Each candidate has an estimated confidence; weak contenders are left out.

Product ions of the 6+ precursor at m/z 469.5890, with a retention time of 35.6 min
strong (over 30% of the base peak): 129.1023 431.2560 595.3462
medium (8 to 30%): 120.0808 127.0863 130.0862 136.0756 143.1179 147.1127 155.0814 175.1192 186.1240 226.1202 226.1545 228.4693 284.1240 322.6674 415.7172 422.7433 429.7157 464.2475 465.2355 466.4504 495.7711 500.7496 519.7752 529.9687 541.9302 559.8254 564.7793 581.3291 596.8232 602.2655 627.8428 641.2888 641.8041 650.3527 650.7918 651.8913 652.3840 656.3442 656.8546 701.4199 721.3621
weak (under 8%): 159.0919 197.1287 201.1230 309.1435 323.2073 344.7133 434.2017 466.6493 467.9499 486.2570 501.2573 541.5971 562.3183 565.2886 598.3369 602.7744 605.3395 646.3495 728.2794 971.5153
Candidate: LQAHEAAHAAAGPGEVLAKEPPAPRAPR (99%)
Theoretical neutral mass: 2811.4892 Da | Mass error: +0.4 ppm | Share of listed intensity explained: 36% | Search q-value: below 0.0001 | Protein: Zinc finger protein 574 (ZNF574, Q6ZN55) | Species: Homo sapiens | Order taken from the database: L1-A7, G14-E15, P21-P27
Labelled peaks: y1+ (175.1192), internal AGP (226.1202), internal PGE (284.1240), y8-NH3++ (422.7433), b8++ (429.7157), y8++ (431.2560), b9++ (465.2355), y13+++ (467.9499), y9++ (495.7711), b10++ (500.7496), y15+++ (529.9687), y10++ (559.8254), y16+++ (562.3183), b12++ (564.7793), y17+++ (581.3291), y11++ (595.3462), y12++ (651.8913), y13++ (701.4199), b7+ (721.3621)

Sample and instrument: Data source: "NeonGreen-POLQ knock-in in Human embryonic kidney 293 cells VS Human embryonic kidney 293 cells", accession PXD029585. Biological source: Homo sapiens. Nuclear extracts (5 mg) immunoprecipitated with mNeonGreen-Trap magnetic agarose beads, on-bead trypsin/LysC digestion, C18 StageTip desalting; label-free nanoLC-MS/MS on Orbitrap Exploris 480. Sample conditions: strain: HEK-293T; material: nuclear extract; extract: mNeonGreen-Trap immunoprecipitation. The proteins underwent trypsin digestion. Instrument and fragmentation method: Orbitrap Exploris 480, HCD.